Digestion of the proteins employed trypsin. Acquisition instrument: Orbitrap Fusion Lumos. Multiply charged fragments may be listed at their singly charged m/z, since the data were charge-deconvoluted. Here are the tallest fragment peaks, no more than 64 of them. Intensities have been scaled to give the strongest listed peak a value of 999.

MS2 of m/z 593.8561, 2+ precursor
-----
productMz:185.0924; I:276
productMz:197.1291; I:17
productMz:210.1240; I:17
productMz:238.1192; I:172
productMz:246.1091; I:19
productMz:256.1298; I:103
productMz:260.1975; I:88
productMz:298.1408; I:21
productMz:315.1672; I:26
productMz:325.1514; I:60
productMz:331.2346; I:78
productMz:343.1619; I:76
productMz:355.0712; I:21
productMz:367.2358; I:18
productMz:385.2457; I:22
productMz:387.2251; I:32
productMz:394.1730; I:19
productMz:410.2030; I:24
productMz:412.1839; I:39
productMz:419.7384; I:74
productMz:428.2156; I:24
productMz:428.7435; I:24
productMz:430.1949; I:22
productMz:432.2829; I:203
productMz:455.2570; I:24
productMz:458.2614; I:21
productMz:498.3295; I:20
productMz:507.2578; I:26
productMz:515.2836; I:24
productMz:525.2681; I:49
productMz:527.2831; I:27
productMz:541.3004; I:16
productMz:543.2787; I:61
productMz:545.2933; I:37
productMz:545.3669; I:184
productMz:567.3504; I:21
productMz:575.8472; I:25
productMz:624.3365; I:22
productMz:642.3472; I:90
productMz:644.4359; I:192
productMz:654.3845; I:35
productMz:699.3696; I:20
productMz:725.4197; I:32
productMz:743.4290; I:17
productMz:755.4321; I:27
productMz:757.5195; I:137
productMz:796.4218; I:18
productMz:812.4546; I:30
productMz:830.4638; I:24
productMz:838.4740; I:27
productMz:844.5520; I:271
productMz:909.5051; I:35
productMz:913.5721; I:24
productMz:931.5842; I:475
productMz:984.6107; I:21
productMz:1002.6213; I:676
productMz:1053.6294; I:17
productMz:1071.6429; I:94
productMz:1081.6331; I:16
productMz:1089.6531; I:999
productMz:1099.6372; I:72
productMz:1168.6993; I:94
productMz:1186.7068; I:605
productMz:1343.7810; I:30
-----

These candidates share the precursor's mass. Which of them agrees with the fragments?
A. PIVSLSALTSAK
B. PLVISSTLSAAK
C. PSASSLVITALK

Answer: C (PSASSLVITALK).

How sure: 99%
Peak assignments: b(2) = 185.0924, b(3)-H2O = 238.1192, int SAS = 246.1091, b(3) = 256.1298, y(2) = 260.1975, a(4) = 315.1672, b(4)-H2O = 325.1514, y(3) = 331.2346, b(4) = 343.1619, int VITA = 385.2457, int SSLV = 387.2251, b(5)-H2O = 412.1839, b(5) = 430.1949, y(4) = 432.2829, a(6) = 515.2836, b(6)-H2O = 525.2681, b(6) = 543.2787, y(5) = 545.3669, b(7)-H2O = 624.3365, b(7) = 642.3472, y(6) = 644.4359, b(8) = 755.4321, y(7) = 757.5195, b(9)-H2O = 838.4740, y(8) = 844.5520, b(10)-H2O = 909.5051, y(9)-H2O = 913.5721, y(9) = 931.5842, y(10)-H2O = 984.6107, y(10) = 1002.6213, y(11)-H2O = 1071.6429, y(11) = 1089.6531, precursor = 1186.7068